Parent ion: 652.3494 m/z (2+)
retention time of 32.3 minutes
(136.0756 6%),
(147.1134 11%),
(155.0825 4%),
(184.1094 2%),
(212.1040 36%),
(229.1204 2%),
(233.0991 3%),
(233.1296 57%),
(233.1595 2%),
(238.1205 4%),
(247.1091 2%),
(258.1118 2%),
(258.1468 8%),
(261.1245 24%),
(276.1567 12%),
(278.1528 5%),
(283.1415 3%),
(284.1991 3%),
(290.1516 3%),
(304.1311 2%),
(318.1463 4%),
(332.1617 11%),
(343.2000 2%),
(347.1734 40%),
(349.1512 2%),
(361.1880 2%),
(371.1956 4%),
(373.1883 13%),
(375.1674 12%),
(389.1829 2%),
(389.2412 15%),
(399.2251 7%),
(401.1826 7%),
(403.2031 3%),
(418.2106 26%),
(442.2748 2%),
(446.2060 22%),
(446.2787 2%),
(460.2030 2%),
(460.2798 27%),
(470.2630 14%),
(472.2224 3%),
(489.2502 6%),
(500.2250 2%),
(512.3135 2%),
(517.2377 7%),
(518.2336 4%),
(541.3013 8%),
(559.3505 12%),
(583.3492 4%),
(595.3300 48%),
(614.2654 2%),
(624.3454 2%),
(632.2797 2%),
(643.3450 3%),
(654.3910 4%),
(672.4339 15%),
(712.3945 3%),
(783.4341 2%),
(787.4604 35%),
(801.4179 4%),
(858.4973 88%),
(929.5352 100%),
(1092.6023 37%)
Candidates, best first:
1) KEMGDAIVAELK - 0.75
2) KEMGADIVAELK - 0.15
What each peak is, taking the likeliest candidate:
858.4973,y8
460.2798,y4
446.2060,b4
389.2412,y3
672.4339,y6
373.1883,b7++
559.3505,y5
147.1134,y1
258.1468,b2
399.2251,int(DAIV)
284.1991,int(AIV)
643.3450,precursor-H2O++
614.2654,b6-H2O
389.1829,b3
361.1880,a3
632.2797,b6
442.2748,y4-H2O

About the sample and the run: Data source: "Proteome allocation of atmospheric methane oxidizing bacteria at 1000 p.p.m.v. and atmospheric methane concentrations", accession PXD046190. Species listed for the study: Methylocystis rosea SV97 and Methylocapsa palsarum. The study asks how atmospheric methane-oxidizing bacteria adjust their proteome to grow on air. Filter cultures of three strains (Methylocapsa gorgona MG08, Methylocystis rosea SV97, Methylocapsa palsarum NE2) were grown on air (~1.9 p.p.m.v. CH4) for seven months or on ~1000 p.p.m.v. CH4 in air for two weeks. Their proteomes were compared by label-free LC-MS/MS. Recorded for this sample: strain: MG08; material: cells from filter culture. The protease used was trypsin. Which instrument and fragmentation? Orbitrap Exploris 480 and HCD.